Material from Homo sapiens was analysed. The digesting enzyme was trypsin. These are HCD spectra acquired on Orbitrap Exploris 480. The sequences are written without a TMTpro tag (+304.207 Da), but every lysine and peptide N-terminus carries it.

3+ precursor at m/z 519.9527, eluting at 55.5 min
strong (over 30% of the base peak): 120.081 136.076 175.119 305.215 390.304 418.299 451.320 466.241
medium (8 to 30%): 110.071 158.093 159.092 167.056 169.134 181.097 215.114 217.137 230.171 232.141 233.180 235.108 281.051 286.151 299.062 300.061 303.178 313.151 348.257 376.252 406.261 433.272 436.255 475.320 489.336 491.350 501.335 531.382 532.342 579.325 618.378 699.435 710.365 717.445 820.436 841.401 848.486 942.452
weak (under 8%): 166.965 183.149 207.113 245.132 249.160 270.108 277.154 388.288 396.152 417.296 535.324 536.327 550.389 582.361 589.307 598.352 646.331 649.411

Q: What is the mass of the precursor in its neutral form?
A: Taking the proton mass 1.00728 off the m/z and then multiplying by 3 gives 1556.836 Da.

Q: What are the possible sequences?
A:
  LTPTMMLYAGR (prob. 99%)

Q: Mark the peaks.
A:
mz,ion
175.119,y1
232.141,y2
303.178,y3
466.241,y4
579.325,y5
710.365,y6
841.401,y7
942.452,y8
418.299,b1
717.445,b4
848.486,b5
158.093,y1-NH3
215.114,y2-NH3
286.151,y3-NH3
501.335,b2-H2O
699.435,b4-H2O
390.304,a1
491.350,a2
207.113,internal YA-CO
217.137,internal ML-CO
235.108,internal YA
245.132,internal ML
249.160,internal LY-CO
277.154,internal LY
136.076,immonium Y
305.215,cleaved tag

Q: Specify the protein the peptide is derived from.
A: Branched-chain alpha-ketoacid dehydrogenase kinase (BCKDK, O14874), residues 70 to 80.

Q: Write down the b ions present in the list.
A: b1, b4 and b5.

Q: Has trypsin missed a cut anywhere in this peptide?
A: Zero.

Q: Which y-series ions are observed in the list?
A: y1, y2, y3, y4, y5, y6, y7 and y8.